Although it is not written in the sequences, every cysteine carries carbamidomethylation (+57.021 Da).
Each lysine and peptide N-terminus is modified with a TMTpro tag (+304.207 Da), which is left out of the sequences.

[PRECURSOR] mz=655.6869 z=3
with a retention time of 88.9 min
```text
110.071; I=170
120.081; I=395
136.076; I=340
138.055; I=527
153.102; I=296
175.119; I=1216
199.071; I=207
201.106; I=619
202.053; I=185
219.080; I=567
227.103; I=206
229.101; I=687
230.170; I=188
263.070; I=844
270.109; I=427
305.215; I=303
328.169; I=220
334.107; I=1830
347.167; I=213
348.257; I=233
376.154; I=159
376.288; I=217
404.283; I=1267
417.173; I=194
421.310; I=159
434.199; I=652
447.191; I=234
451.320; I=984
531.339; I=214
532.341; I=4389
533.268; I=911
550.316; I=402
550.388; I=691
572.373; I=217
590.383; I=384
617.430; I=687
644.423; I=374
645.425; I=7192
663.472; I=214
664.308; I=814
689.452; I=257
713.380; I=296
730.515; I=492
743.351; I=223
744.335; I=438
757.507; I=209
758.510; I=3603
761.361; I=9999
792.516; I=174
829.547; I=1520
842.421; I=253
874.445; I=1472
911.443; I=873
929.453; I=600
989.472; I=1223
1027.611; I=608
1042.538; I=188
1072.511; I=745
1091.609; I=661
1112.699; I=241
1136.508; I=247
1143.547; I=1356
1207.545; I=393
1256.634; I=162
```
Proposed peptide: VQLIAM[+15.9949]DLPMVSGDR
Estimated confidence: firm
PTMs: oxidation on M6
Formula: C78[13C]7H146N20[15N]2O26S2
Monoisotopic mass: 1964.0396 Da
Precursor mass error: -0.4 ppm
Intensity explained: 82%
Backbone bonds with an ion: 13 of 14
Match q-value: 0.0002
Precursor neutral mass: 1964.039 Da
Residues whose order the peaks leave open: G13-D14
What each peak is:
y7: 761.361
b3: 645.425
b2: 532.341
b4: 758.510
int(AM[+15.9949]D): 334.107
b5: 829.547
y8: 874.445
y11-CH4SO: 1143.547
b1: 404.283
y9: 989.472
y1: 175.119
y5: 533.268
int(M[+15.9949]D): 263.070
y6: 664.308
y10-CH4SO: 1072.511
int(PM): 229.101
a3: 617.430
b7: 1091.609
y4: 434.199
int(PM-CO): 201.106
b7-CH4SO: 1027.611
int(AM[+15.9949]): 219.080
a4: 730.515
y7-NH3: 744.335
y11: 1207.545
whole tag: 305.215
y10: 1136.508
int(IAM[+15.9949]D): 447.191
y7-H2O: 743.351
int(PMV): 328.169
a1: 376.288
y3: 347.167
y4-NH3: 417.173
y12-CH4SO: 1256.634
int(M[+15.9949]DL): 376.154

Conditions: Species of origin: Rattus norvegicus. Recorded for this sample: material: hippocampus; time: aged (70 weeks old at start); tmt mix: ethanol gavage and water gavage rats; fraction: 6. Proteins were digested with trypsin. Instrument: Q Exactive HF.